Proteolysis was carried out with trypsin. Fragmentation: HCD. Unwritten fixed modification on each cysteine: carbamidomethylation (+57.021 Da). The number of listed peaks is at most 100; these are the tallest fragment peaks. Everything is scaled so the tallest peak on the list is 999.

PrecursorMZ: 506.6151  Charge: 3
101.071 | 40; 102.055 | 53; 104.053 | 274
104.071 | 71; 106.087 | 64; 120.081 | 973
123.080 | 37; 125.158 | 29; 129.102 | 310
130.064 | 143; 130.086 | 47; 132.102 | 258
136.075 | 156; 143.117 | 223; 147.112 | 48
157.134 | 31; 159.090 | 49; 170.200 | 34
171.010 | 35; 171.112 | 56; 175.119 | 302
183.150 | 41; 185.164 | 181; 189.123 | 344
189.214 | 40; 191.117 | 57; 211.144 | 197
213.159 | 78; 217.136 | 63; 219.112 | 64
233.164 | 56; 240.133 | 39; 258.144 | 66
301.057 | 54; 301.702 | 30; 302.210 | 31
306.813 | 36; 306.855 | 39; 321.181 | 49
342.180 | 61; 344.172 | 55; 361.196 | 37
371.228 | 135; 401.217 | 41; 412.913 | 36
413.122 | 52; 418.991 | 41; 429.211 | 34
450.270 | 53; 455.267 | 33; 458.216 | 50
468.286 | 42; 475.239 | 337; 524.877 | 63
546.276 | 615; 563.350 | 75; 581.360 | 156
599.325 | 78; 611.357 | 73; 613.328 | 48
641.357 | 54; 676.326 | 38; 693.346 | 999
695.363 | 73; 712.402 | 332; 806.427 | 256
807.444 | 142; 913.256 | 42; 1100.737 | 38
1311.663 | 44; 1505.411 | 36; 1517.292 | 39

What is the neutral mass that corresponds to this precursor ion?
1516.823 Da [(m/z − 1.00728) × 3].

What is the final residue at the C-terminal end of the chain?
Arginine, symbol R.

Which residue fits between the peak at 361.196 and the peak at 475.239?
The residue mass of asparagine (N) is 114.043, which matches the gap of 114.043.

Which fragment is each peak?
102.055 a1+; 104.053 M immonium; 120.081 F immonium; 159.090 W immonium; 175.119 y1+; 183.150 internal-LP-CO; 191.117 internal-FA-CO; 211.144 internal-LP; 219.112 internal-FA; 240.133 b2-H2O+; 258.144 b2+; 344.172 y2-NH3+; 361.196 y2+; 371.228 b3+; 450.270 b4-H2O+; 455.267 internal-LPLM; 458.216 y3-NH3+; 475.239 y3+; 546.276 y4+; 563.350 b5-H2O+; 581.360 b5+; 693.346 y5+; 712.402 b6+; 806.427 y6+

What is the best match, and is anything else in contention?
EKLPLMIFANWR [0.99]

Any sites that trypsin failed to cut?
The number of missed sites is 1: after K2.